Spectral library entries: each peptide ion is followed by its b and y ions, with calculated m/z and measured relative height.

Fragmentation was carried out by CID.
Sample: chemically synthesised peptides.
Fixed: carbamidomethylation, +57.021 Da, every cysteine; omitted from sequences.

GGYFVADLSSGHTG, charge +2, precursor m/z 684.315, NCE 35
844.380 <999> = y9 / 545.231 <519> = y6 / 773.342 <519> = y8 / 910.430 <500> = b9 / 458.199 <440> = y5 /
524.250 <420> = b5 / 823.398 <410> = b8 / 943.448 <390> = y10 / 595.287 <300> = b6 / 658.315 <190> = y7 /
425.182 <180> = b4 / 596.275 <130> = b12²⁺ / 1090.516 <120> = y11 / 710.314 <110> = b7 / 1191.543 <100> = b12 /
278.114 <90> = b3 / 371.167 <90> = y4 / 646.799 <80> = b13²⁺ / 997.463 <80> = b10 / 627.293 <70> = y12²⁺ /
655.804 <60> = y13²⁺ / 314.146 <50> = y3 / 1054.484 <40> = b11 / 422.693 <10> = y9²⁺

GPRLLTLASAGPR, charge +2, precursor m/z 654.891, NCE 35
998.599 <999> = y10 / 772.431 <949> = y8 / 885.515 <782> = y9 / 980.589 <500> = b10 / 1037.610 <450> = b11 /
558.299 <416> = y6 / 671.383 <333> = y7 / 822.520 <300> = b8 / 487.262 <233> = y5 / 577.854 <233> = y11²⁺ /
751.482 <233> = b7 / 311.183 <216> = b3 / 626.380 <200> = y12²⁺ / 909.552 <166> = b9 / 537.351 <133> = b5 /
400.230 <117> = y4 / 638.398 <117> = b6 / 329.193 <83> = y3 / 1134.663 <67> = b12 / 272.172 <50> = y2 /
424.267 <50> = b4 / 567.835 <50> = b12²⁺ / 411.763 <33> = b8²⁺ / 490.798 <33> = b10²⁺ / 499.803 <17> = y10²⁺

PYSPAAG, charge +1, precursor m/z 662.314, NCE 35
587.282 <999> = b6 / 315.166 <799> = y4 / 402.198 <370> = y5 / 516.245 <230> = b5 / 348.155 <120> = b3 /
261.123 <20> = b2 / 445.208 <20> = b4 / 565.262 <20> = y6

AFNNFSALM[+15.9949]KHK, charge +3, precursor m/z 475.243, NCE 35
603.308 <999> = y10²⁺ / 594.267 <330> = b5 / 676.843 <170> = y11²⁺ / 219.113 <140> = b2 / 546.287 <120> = y9²⁺ /
489.266 <40> = y8²⁺ / 284.172 <30> = y2 / 415.731 <30> = y7²⁺ / 672.386 <20> = y5 / 447.199 <10> = b4

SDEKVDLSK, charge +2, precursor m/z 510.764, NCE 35
409.735 <999> = y7²⁺ / 347.229 <548> = y3 / 674.299 <532> = b6 / 561.324 <451> = y5 / 462.256 <370> = y4 /
689.419 <274> = y6 / 467.248 <177> = y8²⁺ / 818.462 <161> = y7 / 874.415 <161> = b8 / 234.145 <129> = y2 /
203.066 <113> = b2 / 559.272 <113> = b5 / 787.383 <113> = b7 / 332.109 <64> = b3 / 345.213 <48> = y6²⁺ /
147.113 <32> = y1 / 460.204 <32> = b4